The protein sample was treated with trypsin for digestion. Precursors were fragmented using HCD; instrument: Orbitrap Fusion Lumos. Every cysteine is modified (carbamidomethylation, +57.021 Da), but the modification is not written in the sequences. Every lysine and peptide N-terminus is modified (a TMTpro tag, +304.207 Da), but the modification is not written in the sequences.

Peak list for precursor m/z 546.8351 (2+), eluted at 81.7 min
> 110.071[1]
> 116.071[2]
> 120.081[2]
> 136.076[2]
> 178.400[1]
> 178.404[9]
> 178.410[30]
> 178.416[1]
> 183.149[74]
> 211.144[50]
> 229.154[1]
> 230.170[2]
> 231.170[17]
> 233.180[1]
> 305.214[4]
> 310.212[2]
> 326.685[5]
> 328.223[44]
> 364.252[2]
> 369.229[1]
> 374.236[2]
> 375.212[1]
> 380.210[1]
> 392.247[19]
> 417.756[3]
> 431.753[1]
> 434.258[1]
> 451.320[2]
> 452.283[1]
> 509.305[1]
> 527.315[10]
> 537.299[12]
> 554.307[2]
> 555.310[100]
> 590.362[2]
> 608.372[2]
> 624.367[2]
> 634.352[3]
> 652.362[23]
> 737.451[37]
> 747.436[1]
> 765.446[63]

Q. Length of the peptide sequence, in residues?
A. 7 residues in total.

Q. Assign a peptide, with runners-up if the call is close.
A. SYPIPLV (confident)

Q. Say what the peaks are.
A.
136.076	imm. Y
183.149	int PI-CO
211.144	int PI
231.170	y2+
305.214	intact tag
310.212	y3-H2O+
328.223	y3+
364.252	a1+
392.247	b1+
527.315	a2+
537.299	b2-H2O+
555.310	b2+
624.367	a3+
634.352	b3-H2O+
652.362	b3+
737.451	a4+
747.436	b4-H2O+
765.446	b4+

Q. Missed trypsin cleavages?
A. None were missed.

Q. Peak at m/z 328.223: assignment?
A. The annotation at m/z 328.223 is y3+, which stands for the last 3 residues (PLV), charge 1+.

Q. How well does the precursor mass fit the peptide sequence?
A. That is an error of +0.5 ppm, since the calculated m/z is 546.8348.

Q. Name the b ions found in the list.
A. b1, b2, b3 and b4.